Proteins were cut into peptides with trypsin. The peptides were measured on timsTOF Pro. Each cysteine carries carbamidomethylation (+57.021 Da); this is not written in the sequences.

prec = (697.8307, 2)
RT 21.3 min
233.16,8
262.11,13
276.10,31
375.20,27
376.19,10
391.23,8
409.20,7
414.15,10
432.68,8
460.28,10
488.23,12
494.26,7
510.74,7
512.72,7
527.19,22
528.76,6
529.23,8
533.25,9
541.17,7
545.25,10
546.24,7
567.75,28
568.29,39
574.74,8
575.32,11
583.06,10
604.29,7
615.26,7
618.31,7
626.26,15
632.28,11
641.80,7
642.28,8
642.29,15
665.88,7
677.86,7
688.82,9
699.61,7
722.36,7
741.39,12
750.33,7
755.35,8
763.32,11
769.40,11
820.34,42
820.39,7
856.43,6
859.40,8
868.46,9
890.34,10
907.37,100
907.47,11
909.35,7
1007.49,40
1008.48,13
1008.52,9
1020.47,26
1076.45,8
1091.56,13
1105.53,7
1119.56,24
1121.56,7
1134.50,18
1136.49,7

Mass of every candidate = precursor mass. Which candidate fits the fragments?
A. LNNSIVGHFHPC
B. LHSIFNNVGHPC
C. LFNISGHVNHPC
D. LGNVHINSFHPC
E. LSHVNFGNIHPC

Answer: C

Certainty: 99%
Peaks accounted for:
- 233.16: a2
- 262.11: internal-FN
- 276.10: y2
- 375.20: b3
- 376.19: b7-H2O(2+)
- 488.23: internal-HVNH
- 510.74: y9(2+)
- 527.19: y4
- 567.75: y10(2+)
- 575.32: b5
- 626.26: y5
- 632.28: y11-H2O(2+)
- 688.82: p-H2O(2+)
- 763.32: y6
- 769.40: b7
- 820.34: y7
- 868.46: b8
- 890.34: y8-NH3
- 907.37: y8
- 1020.47: y9
- 1091.56: a10
- 1119.56: b10
- 1134.50: y10